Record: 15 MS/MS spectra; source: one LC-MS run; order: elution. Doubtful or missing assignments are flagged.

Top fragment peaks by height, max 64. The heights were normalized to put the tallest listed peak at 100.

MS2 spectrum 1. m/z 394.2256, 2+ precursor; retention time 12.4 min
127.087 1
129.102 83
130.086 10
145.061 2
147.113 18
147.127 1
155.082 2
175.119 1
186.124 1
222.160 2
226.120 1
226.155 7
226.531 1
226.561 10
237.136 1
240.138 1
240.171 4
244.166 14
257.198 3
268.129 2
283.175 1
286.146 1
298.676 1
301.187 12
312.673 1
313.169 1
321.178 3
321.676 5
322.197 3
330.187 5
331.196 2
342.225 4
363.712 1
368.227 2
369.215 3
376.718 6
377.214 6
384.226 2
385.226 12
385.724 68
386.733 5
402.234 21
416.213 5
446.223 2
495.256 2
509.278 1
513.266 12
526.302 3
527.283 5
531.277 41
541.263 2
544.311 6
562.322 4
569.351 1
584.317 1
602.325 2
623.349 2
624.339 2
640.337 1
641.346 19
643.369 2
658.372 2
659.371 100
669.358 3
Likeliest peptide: GKRPSDK (prob. 90%)
Chemical formula: C32H58N12O11
Theoretical neutral mass: 786.4348 Da
Explained intensity: 29%
Taxon: Fervidobacterium pennivorans
Assignments: 129.102 y1-H2O+; 130.086 y1-NH3+; 147.113 y1+; 186.124 b2+; 321.178 b6++; 342.225 b3+; 385.226 precursor-H2O++; 446.223 y4+; 509.278 b5-NH3+; 526.302 b5+; 584.317 y5-H2O+; 602.325 y5+; 641.346 b6+
Looks chimeric with: KKETGPK, charge 2, m/z 394.24; its peaks: 244.166 y2+; 257.198 b2+; 301.187 y3+; 402.234 y4+; 531.277 y5+; 544.311 b5+; 659.371 y6+

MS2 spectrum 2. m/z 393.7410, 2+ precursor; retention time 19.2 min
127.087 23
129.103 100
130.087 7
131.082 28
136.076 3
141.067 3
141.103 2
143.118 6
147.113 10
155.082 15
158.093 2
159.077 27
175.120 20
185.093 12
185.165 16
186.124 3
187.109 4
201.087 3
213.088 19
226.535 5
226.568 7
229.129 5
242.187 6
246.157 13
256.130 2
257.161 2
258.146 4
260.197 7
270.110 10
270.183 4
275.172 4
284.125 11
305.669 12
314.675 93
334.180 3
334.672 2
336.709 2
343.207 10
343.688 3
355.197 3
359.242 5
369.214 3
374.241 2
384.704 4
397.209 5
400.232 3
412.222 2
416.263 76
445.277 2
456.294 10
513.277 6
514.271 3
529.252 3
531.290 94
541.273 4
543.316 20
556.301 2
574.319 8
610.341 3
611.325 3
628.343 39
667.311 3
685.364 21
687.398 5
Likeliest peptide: VIEAVQK (prob. 90%)
Chemical formula: C35H63N9O11
Theoretical neutral mass: 785.4647 Da
Explained intensity: 19%
Taxon: Fervidobacterium pennivorans
Assignments: 129.103 y1-H2O+; 130.087 y1-NH3+; 147.113 y1+; 185.165 a2+; 257.161 y2-H2O+; 258.146 y2-NH3+; 275.172 y2+; 374.241 y3+; 445.277 y4+; 574.319 y5+; 687.398 y6+
Looks chimeric with: TGPDGIAR, charge 2, m/z 393.71; its peaks: 159.077 b2+; 175.120 y1+; 246.157 y2+; 256.130 b3+; 359.242 y3+; 416.263 y4+; 531.290 y5+; 628.343 y6+; 685.364 y7+

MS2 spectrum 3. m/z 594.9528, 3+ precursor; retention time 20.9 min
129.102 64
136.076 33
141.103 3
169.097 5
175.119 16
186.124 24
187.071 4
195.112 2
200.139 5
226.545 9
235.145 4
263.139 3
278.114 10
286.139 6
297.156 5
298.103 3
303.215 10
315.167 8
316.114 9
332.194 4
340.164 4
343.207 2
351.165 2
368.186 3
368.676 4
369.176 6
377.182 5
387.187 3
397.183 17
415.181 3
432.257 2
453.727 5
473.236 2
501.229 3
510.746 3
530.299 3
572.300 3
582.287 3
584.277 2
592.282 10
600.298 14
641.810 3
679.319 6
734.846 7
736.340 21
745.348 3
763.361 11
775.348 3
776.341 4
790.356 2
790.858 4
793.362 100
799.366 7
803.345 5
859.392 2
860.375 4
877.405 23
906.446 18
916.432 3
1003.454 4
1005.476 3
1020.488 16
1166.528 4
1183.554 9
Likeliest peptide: GKEGEVYNIGGSC[Carbamidomethyl]EKR (prob. 99%)
Chemical formula: C73H119N23O27S
Theoretical neutral mass: 1781.8366 Da
Explained intensity: 80%
Taxon: Fervidobacterium pennivorans
Assignments: 136.076 imm(Y); 169.097 b2-NH3+; 175.119 y1+; 186.124 b2+; 187.071 internal-EG; 235.145 internal-VY-CO; 263.139 internal-VY; 278.114 internal-YN; 286.139 internal-GEV; 297.156 b3-H2O+; 298.103 internal-EGE-H2O; 303.215 y2+; 315.167 b3+; 316.114 internal-EGE; 340.164 y5++; 368.676 y6++; 377.182 internal-VYN; 397.183 y7++; 415.181 internal-EGEV; 432.257 y3+; 453.727 y8++; 473.236 a5+; 501.229 b5+; 510.746 y9++; 572.300 a6+; 582.287 b6-H2O+; 592.282 y4+; 600.298 b6+; 641.810 y11++; 679.319 y5+; 734.846 y13++; 736.340 y6+; 745.348 b7-H2O+; 763.361 b7+; 775.348 y7-H2O+; 776.341 y7-NH3+; 790.356 y14-H2O++; 790.858 y14-NH3++; 793.362 y7+; 799.366 y14++; 859.392 b8-H2O+; 860.375 b8-NH3+; 877.405 b8+; 906.446 y8+; 1003.454 y9-NH3+; 1020.488 y9+; 1166.528 y10-NH3+; 1183.554 y10+

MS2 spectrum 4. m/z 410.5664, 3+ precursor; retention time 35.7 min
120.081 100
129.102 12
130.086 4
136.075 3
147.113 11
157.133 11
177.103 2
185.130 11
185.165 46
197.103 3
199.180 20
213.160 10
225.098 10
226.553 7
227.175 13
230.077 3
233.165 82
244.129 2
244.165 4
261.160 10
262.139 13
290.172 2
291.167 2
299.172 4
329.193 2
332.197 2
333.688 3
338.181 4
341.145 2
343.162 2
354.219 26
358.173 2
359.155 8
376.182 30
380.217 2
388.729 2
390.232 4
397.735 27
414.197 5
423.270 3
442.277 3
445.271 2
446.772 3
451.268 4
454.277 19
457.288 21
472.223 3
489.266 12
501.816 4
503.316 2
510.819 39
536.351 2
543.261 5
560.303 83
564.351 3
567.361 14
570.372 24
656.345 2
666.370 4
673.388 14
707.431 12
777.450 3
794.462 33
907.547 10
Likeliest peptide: ARDEALALVGSK (prob. 90%)
Chemical formula: C52H92N16O18
Theoretical neutral mass: 1228.6776 Da
Explained intensity: 5%
Taxon: Fervidobacterium pennivorans
Assignments: 129.102 y1-H2O+; 130.086 y1-NH3+; 147.113 y1+; 291.167 y3+; 390.232 y4+; 472.223 b4+; 503.316 y5+; 543.261 b5+; 656.345 b6+

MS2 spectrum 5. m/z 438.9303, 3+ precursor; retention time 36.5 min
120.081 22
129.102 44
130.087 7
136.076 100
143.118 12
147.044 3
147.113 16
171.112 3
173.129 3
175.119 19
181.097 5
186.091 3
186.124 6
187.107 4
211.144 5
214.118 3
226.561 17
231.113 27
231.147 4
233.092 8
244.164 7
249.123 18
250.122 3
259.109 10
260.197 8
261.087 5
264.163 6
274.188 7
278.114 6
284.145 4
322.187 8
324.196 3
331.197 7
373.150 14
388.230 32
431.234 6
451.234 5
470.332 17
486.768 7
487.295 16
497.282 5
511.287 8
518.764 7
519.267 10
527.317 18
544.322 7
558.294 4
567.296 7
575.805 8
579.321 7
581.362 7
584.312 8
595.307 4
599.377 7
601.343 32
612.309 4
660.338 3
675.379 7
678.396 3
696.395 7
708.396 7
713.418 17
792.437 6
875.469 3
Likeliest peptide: KKGFDVLPVSPK (prob. 99%)
Chemical formula: C62H103N15O16
Theoretical neutral mass: 1313.7707 Da
Explained intensity: 20%
Taxon: Fervidobacterium pennivorans
Assignments: 120.081 imm(F); 129.102 b2++; 130.087 y1-NH3+; 147.113 y1+; 231.147 b4++; 244.164 y2+; 264.163 y5++; 331.197 y3+; 527.317 y5+; 675.379 b6+

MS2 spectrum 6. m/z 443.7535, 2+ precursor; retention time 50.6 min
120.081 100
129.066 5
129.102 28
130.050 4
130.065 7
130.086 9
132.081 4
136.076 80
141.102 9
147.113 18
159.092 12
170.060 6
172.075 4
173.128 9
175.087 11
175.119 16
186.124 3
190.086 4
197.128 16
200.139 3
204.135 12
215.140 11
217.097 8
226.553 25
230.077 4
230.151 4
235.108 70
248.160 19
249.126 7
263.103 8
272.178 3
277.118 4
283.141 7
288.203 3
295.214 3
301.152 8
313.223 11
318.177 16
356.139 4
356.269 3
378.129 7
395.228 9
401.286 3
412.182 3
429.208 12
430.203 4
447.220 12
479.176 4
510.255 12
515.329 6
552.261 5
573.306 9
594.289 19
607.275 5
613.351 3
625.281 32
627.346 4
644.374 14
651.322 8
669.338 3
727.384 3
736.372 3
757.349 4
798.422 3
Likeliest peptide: EIENLLR (prob. 80%); or ELENLIR (prob. 5%)
Assignments for the leading candidate: 175.119 y1+; 215.140 a2+; 288.203 y2+; 401.286 y3+; 515.329 y4+; 627.346 y5-NH3+; 644.374 y5+
Looks chimeric with: KAIMEYFENGK, charge 3, m/z 443.89; its peaks: 147.113 y1+; 200.139 b2+; 204.135 y2+; 313.223 b3+; 318.177 y3+; 447.220 y4+; 573.306 b5+; 594.289 y5+; 736.372 b6+; 757.349 y6+

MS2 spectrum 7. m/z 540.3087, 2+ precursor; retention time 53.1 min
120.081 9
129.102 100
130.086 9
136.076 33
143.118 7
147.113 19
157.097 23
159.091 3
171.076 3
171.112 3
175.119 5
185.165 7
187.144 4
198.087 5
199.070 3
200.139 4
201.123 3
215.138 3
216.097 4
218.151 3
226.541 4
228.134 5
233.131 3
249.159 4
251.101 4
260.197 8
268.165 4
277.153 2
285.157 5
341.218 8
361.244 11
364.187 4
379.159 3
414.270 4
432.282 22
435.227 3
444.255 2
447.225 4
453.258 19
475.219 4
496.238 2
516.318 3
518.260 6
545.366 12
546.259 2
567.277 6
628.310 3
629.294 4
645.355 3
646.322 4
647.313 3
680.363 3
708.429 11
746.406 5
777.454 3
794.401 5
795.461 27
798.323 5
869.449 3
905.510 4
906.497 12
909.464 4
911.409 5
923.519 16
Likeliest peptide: GVQSYIATIK (prob. 99%)
Chemical formula: C49H82N12O15
Theoretical neutral mass: 1078.6023 Da
Explained intensity: 73%
Taxon: Fervidobacterium pennivorans
Assignments: 129.102 a2+; 130.086 y1-NH3+; 136.076 imm(Y); 147.113 y1+; 157.097 b2+; 187.144 internal-TI-CO; 198.087 internal-QS-H2O; 200.139 internal-VQ-CO; 215.138 internal-TI; 216.097 internal-QS; 228.134 internal-VQ; 249.159 internal-YI-CO; 251.101 internal-SY; 260.197 y2+; 277.153 internal-YI; 285.157 b3+; 361.244 y3+; 364.187 internal-SYI; 379.159 internal-QSY; 414.270 y4-H2O+; 432.282 y4+; 453.258 y8-H2O++; 545.366 y5+; 708.429 y6+; 777.454 y7-H2O+; 795.461 y7+; 905.510 y8-H2O+; 906.497 y8-NH3+; 923.519 y8+
Looks chimeric with: GIYTEIVER, charge 2, m/z 540.29; its peaks: 171.112 b2+; 175.119 y1+; 435.227 b4+; 645.355 y5+; 746.406 y6+; 909.464 y7+

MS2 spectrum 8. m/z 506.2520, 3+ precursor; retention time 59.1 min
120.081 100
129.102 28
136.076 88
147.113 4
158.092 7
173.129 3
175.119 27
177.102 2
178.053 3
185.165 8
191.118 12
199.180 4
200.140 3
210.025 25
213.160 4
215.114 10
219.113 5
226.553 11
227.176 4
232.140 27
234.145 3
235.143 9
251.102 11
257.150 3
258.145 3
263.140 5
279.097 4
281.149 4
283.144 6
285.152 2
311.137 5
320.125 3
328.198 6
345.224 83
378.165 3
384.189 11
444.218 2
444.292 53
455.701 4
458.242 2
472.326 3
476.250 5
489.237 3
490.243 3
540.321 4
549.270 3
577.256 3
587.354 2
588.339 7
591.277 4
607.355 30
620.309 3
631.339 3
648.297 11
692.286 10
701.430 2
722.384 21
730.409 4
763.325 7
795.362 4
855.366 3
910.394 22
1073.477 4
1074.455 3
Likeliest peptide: FAKEDGFDYVIGR (prob. 99%)
Chemical formula: C70H101N17O21
Theoretical neutral mass: 1515.7358 Da
Explained intensity: 76%
Taxon: Fervidobacterium pennivorans
Assignments: 120.081 imm(F); 136.076 imm(Y); 158.092 y1-NH3+; 175.119 y1+; 185.165 internal-VI-CO; 191.118 a2+; 200.140 internal-AK; 213.160 internal-VI; 215.114 y2-NH3+; 219.113 b2+; 232.140 y2+; 235.143 internal-YV-CO; 251.102 internal-DY-CO; 258.145 internal-KE; 263.140 internal-YV; 279.097 internal-DY; 320.125 internal-DGF; 328.198 y3-NH3+; 345.224 y3+; 378.165 internal-DYV; 444.292 y4+; 455.701 b8++; 458.242 b4-H2O+; 476.250 b4+; 577.256 y10-NH3++; 591.277 b5+; 607.355 y5+; 648.297 b6+; 722.384 y6+; 795.362 b7+; 910.394 b8+

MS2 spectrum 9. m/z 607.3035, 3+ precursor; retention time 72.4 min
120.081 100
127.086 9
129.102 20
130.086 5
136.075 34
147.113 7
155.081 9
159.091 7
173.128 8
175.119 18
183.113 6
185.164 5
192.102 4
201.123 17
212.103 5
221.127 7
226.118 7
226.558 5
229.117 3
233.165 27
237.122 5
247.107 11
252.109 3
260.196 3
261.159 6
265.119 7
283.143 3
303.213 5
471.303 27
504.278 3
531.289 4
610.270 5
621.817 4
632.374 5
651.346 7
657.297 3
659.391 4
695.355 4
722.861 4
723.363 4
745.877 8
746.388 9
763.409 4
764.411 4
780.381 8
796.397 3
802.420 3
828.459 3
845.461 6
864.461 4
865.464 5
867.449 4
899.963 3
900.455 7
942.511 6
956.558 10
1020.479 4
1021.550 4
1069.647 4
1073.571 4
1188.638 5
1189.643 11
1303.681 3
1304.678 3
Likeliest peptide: EVFGNAEDIWKEGGIR (prob. 90%)
Chemical formula: C81H122N22O26
Theoretical neutral mass: 1818.8901 Da
Explained intensity: 31%
Taxon: Fervidobacterium pennivorans
Assignments: 120.081 imm(F); 159.091 imm(W); 175.119 y1+; 201.123 a2+; 229.117 b2+; 531.289 y5+; 722.861 y13++; 723.363 y13++ 13C; 796.397 y14++; 845.461 y7+; 1073.571 y9+

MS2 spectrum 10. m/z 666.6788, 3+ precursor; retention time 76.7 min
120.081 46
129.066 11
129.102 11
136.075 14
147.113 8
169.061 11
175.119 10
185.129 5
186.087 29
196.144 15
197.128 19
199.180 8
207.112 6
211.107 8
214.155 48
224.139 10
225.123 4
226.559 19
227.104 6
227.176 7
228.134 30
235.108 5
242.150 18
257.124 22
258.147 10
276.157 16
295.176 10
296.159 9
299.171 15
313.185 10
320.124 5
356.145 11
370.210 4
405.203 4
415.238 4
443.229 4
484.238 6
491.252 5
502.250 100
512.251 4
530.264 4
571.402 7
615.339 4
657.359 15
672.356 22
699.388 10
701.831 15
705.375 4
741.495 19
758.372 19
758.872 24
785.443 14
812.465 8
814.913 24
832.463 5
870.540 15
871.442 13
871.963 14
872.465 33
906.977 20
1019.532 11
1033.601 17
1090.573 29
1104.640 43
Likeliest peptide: GQALIISQFTLYGDC[Carbamidomethyl]RR (prob. 90%)
Chemical formula: C87H140N26O26S
Theoretical neutral mass: 1997.0153 Da
Explained intensity: 25%
Taxon: Fervidobacterium pennivorans
Assignments: 120.081 imm(F); 136.075 imm(Y); 169.061 b2-NH3+; 175.119 y1+; 186.087 b2+; 257.124 b3+; 370.210 b4+; 491.252 y3+; 701.831 y11++; 758.372 y12++; 758.872 y12++ 13C; 814.913 y13++; 906.977 y15++
Looks chimeric with: QIAFSLGIPEEK, charge 2, m/z 666.36; its peaks: 147.113 y1+; 242.150 b2+; 276.157 y2+; 313.185 b3+; 502.250 y4+; 615.339 y5+; 672.356 y6+; 785.443 y7+; 1090.573 y10+

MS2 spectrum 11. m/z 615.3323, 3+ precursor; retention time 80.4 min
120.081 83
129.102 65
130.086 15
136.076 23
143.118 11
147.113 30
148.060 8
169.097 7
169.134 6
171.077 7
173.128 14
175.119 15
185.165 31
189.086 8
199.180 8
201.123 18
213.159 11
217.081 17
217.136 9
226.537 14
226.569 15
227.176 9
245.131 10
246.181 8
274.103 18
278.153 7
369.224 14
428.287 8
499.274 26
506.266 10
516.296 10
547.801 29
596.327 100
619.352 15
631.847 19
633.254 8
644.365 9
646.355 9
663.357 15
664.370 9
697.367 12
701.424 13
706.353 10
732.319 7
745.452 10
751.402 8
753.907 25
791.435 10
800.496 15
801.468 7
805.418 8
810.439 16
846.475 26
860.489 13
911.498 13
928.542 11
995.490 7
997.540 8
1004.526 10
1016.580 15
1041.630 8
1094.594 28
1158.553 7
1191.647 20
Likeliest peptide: KVTYATLEFFDTPALK (prob. 90%)
Chemical formula: C88H134N18O25
Theoretical neutral mass: 1842.9768 Da
Explained intensity: 25%
Taxon: Fervidobacterium pennivorans
Assignments: 120.081 imm(F); 129.102 y1-H2O+; 130.086 y1-NH3+; 136.076 imm(Y); 147.113 y1+; 428.287 y4+; 644.365 y6+; 646.355 b6-H2O+; 664.370 b6+; 791.435 y7+
Looks chimeric with: KGNYDKVIQVIENVVK, charge 3, m/z 616.02; its peaks: 246.181 y2+; 701.424 y6+; 706.353 b6+; 800.496 y7+; 1041.630 y9+

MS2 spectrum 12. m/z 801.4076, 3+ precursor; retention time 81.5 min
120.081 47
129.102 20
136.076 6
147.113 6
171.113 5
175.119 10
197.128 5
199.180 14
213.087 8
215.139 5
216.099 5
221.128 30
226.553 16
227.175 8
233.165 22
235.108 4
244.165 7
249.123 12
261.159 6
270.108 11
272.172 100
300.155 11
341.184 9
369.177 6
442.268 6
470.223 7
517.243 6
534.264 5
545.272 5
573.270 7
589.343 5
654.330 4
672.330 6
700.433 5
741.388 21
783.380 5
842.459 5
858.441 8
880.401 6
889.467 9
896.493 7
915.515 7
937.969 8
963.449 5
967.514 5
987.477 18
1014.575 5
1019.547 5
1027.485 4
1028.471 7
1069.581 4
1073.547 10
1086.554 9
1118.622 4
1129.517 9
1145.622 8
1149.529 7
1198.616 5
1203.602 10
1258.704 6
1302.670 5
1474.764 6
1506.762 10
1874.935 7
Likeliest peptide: TFTNM[Oxidation]PIDAHLMVTNPTELIK (prob. 90%)
Chemical formula: C106H172N26O33S2
Theoretical neutral mass: 2401.2022 Da
Explained intensity: 26%
Taxon: Fervidobacterium pennivorans
Assignments: 120.081 imm(F); 129.102 y1-H2O+; 147.113 y1+; 221.128 a2+; 249.123 b2+; 300.155 internal-IDA; 534.264 internal-PIDAH; 700.433 y6+; 896.493 y16++; 915.515 y8+; 1014.575 y9+; 1145.622 y10+; 1258.704 y11+
Looks chimeric with: LLSEGKDVINFTVGEPDFPTPK, charge 3, m/z 801.75; its peaks: 227.175 b2+; 244.165 y2+; 442.268 y4+; 842.459 b8+; 987.477 y9+; 1086.554 y10+

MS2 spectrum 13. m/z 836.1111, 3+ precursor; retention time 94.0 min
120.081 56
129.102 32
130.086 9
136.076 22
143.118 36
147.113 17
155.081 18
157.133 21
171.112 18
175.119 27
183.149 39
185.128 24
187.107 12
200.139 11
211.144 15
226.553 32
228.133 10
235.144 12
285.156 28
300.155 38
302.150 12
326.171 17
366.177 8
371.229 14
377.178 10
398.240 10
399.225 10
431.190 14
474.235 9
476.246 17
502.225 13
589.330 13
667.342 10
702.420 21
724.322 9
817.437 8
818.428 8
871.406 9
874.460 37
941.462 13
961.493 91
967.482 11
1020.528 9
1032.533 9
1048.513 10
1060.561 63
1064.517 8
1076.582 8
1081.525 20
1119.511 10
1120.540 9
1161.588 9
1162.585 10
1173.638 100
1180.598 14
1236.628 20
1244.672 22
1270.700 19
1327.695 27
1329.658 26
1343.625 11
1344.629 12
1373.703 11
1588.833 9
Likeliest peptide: IADVYDKINFGPIVSGDLIVSDR (prob. 99%)
Chemical formula: C113H180N28O36
Theoretical neutral mass: 2505.3115 Da
Explained intensity: 60%
Taxon: Fervidobacterium pennivorans
Assignments: 120.081 imm(F); 136.076 imm(Y); 155.081 internal-GP; 157.133 a2+; 175.119 y1+; 183.149 internal-PI-CO; 185.128 b2+; 187.107 internal-VS; 200.139 internal-IN-CO; 211.144 internal-PI; 228.133 internal-IN; 300.155 b3+; 302.150 internal-FGP; 371.229 a4+; 377.178 y3+; 399.225 b4+; 476.246 y4+; 589.330 y5+; 667.342 b12++; 702.420 y6+; 817.437 y7+; 874.460 y8+; 961.493 y9+; 1032.533 b9+; 1060.561 y10+; 1162.585 b10-NH3+; 1173.638 y11+; 1236.628 b11+; 1270.700 y12+; 1588.833 y15+

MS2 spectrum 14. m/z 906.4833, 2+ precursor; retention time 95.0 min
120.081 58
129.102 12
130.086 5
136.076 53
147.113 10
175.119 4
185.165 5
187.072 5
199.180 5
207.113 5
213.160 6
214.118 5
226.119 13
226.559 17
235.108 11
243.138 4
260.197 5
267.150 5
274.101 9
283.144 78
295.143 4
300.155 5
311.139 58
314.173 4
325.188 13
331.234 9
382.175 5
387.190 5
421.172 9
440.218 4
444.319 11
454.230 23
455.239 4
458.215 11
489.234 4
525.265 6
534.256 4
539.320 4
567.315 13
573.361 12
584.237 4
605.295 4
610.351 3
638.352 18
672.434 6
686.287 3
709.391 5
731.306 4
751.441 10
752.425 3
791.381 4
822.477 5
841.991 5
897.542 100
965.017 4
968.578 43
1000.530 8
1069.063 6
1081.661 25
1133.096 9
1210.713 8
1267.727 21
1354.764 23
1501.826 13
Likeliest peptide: YFFSGELAPQVEIALK (prob. 99%)
Chemical formula: C87H130N18O24
Theoretical neutral mass: 1810.9505 Da
Explained intensity: 81%
Taxon: Fervidobacterium pennivorans
Assignments: 120.081 imm(F); 129.102 y1-H2O+; 130.086 y1-NH3+; 136.076 imm(Y); 147.113 y1+; 187.072 internal-GE; 207.113 internal-FS-CO; 226.119 internal-PQ; 235.108 internal-FS; 260.197 y2+; 267.150 internal-FF-CO; 283.144 a2+; 295.143 internal-FF; 300.155 internal-GEL; 311.139 b2+; 314.173 internal-ELA; 325.188 internal-PQV; 331.234 y3+; 382.175 internal-FFS; 387.190 internal-SGEL; 421.172 internal-FSGE; 444.319 y4+; 454.230 internal-PQVE; 567.315 internal-PQVEI; 573.361 y5+; 638.352 internal-PQVEIA; 672.434 y6+; 731.306 b6+; 897.542 y8+; 968.578 y9+; 1081.661 y10+; 1210.713 y11+; 1267.727 y12+; 1354.764 y13+; 1501.826 y14+

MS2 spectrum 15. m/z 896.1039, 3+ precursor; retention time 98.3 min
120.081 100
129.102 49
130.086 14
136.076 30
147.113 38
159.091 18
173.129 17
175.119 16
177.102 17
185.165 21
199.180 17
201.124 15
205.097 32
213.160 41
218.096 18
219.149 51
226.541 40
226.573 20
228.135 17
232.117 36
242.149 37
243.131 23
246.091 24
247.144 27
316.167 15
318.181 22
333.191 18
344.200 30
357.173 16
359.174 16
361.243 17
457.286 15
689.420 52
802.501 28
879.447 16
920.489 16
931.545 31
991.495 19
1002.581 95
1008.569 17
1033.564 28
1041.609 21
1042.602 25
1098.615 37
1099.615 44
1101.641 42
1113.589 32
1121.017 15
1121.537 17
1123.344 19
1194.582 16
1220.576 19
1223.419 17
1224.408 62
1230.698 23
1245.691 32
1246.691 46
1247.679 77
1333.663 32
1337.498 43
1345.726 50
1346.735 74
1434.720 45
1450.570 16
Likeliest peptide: VFSIEEWNLMDKGEISEAQFWK (prob. 60%)
Assignments: 120.081 imm(F); 129.102 y1-H2O+; 130.086 y1-NH3+; 147.113 y1+; 159.091 imm(W); 219.149 a2+; 232.117 y3-NH3++; 247.144 b2+; 316.167 b3-H2O+; 333.191 y2+; 1194.582 y10+; 1220.576 y20++

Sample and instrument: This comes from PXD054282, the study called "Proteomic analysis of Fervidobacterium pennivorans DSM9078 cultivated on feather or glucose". Sample origin: Fervidobacterium pennivorans DSM 9078. Recorded for this sample: strain: DSM 9078; genome: CP003260. enzyme=trypsin. MS/MS acquired on Orbitrap Exploris 480.